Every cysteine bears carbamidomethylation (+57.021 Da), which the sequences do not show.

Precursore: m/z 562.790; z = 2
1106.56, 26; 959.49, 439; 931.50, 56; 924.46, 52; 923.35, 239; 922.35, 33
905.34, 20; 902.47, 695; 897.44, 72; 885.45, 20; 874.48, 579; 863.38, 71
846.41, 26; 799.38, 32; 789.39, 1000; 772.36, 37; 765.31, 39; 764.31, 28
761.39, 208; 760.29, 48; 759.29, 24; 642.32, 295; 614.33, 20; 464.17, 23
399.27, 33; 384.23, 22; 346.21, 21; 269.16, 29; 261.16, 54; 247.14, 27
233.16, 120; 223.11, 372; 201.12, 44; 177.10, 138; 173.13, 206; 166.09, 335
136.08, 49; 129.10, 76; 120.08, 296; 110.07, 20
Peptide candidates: {"NLREEFIGF": 0.99}
Modifications: none
Bonds covered: 6 of 8
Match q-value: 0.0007
Protein: 52 kDa repressor of the inhibitor of the protein kinase (THAP12, O43422)
Residues whose order the peaks leave open: N1-L2
Marked peaks:
1106.56, 26 = unknown; 959.49, 439 = b8; 931.50, 56 = a8; 924.46, 52 = unknown; 923.35, 239 = unknown; 922.35, 33 = unknown
905.34, 20 = unknown; 902.47, 695 = b7; 897.44, 72 = y7; 885.45, 20 = b7-NH3; 874.48, 579 = a7; 863.38, 71 = unknown
846.41, 26 = unknown; 799.38, 32 = unknown; 789.39, 1000 = b6; 772.36, 37 = b6-NH3; 765.31, 39 = unknown; 764.31, 28 = unknown
761.39, 208 = a6; 760.29, 48 = unknown; 759.29, 24 = unknown; 642.32, 295 = b5; 614.33, 20 = a5; 464.17, 23 = unknown
399.27, 33 = unknown; 384.23, 22 = b3; 346.21, 21 = unknown; 269.16, 29 = unknown; 261.16, 54 = int. FI; 247.14, 27 = unknown
233.16, 120 = int. FI-CO; 223.11, 372 = y2; 201.12, 44 = unknown; 177.10, 138 = unknown; 173.13, 206 = unknown; 166.09, 335 = y1
136.08, 49 = unknown; 129.10, 76 = unknown; 120.08, 296 = imm(F); 110.07, 20 = unknown

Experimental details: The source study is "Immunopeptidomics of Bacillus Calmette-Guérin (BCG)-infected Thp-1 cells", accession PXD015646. The sample: organism: Homo sapiens infected with Mycobacterium bovis BCG; strain: THP-1; material: macrophage-like cells (PMA-differentiated); treatment: infection with BCG-GFP; extract: HLA class I-bound peptides (W6/32 immunoprecipitation); fraction: pooled even HPLC fractions. Protease: none. MS instrument: Orbitrap Fusion Lumos.